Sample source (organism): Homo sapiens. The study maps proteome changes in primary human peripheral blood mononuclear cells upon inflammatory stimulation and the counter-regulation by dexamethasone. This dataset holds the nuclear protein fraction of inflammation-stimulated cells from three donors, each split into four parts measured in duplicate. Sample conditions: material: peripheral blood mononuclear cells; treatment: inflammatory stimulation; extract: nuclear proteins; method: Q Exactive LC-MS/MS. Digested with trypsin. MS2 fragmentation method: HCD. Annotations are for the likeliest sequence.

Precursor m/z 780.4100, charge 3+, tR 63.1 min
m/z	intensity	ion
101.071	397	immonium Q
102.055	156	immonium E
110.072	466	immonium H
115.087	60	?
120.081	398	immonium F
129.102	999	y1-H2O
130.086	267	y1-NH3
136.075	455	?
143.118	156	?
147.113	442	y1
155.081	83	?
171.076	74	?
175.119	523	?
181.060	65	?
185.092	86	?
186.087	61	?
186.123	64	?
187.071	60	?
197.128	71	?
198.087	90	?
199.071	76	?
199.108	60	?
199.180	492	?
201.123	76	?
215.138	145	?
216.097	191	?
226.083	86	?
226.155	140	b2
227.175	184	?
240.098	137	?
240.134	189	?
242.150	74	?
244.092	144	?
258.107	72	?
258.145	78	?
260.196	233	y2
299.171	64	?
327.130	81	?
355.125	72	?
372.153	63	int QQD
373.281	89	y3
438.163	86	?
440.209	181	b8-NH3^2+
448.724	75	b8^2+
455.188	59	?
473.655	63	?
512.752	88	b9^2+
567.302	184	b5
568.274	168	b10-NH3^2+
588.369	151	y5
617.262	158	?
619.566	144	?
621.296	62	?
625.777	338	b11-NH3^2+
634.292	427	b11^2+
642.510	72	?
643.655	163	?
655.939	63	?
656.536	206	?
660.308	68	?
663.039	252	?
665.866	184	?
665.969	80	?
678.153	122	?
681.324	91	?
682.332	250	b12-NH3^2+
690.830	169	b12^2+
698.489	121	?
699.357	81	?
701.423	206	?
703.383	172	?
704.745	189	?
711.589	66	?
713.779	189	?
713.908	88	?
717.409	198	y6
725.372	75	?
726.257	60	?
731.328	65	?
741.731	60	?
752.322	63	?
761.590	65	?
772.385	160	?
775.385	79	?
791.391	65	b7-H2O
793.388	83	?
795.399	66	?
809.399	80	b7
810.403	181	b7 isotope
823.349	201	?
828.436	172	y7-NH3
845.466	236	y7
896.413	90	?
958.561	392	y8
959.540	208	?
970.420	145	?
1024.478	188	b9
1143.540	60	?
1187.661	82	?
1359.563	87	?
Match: KPFGHNQSQQDILQENTILK via the M+1 peak (strong)
Bond coverage: 13 of 19
Order taken from the database: K1-P2, F3-H5, N6-Q7, Q10-D11, N16-T17